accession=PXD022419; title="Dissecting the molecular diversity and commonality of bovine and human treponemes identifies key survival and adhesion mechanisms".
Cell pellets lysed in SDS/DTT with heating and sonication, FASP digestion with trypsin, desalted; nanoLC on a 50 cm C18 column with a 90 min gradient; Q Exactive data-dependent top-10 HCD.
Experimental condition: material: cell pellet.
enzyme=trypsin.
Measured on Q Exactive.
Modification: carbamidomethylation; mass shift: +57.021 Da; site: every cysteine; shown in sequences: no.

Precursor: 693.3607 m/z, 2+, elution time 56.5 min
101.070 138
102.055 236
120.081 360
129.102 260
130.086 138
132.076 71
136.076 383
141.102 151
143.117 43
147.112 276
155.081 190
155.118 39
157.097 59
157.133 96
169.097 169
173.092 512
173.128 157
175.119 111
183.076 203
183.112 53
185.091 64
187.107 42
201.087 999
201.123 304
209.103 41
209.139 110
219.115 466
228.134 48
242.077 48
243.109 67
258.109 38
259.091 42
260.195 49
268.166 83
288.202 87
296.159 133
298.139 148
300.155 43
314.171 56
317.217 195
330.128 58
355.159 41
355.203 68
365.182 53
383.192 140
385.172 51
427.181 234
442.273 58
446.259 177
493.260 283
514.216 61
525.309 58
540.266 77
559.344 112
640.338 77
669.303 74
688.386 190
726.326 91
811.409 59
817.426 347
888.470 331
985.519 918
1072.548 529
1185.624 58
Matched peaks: [(147.112, "y1 +K"), (260.195, "y2 +L"), (317.217, "y3 +G"), (446.259, "y4 +E"), (559.344, "y5 +L"), (688.386, "y6 +E"), (817.426, "y7 +E"), (888.470, "y8 +A"), (985.519, "y9 +P"), (493.260, "y9^2"), (1072.548, "y10 +S"), (1185.624, "y11 +I"), (201.087, "b2 +EA"), (314.171, "b3 +I"), (129.102, "y1-H2O"), (130.086, "y1-NH3"), (183.076, "b2-H2O"), (296.159, "b3-H2O"), (383.192, "b4-H2O"), (102.055, "a1"), (173.092, "a2"), (141.102, "internal-PA-CO"), (157.097, "internal-SP-CO"), (169.097, "internal-PA"), (173.128, "internal-IS-CO"), (183.112, "internal-IS-H2O"), (185.091, "internal-SP"), (201.123, "internal-IS"), (259.091, "internal-EE"), (298.139, "internal-PAE"), (300.155, "internal-LEG"), (330.128, "internal-AEE"), (385.172, "internal-SPAE"), (427.181, "internal-PAEE"), (540.266, "internal-PAEEL"), (669.303, "internal-PAEELE")]
Sequence: EAISPAEELEGLK
Probability: 0.99
Alternative assignments: none
Elemental formula: C60H100N14O23; Theoretical neutral mass: 1384.7086 Da; Share of listed intensity explained: 72%; Backbone bonds with an ion: 11 of 12; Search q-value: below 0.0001; Order taken from the database: E1-A2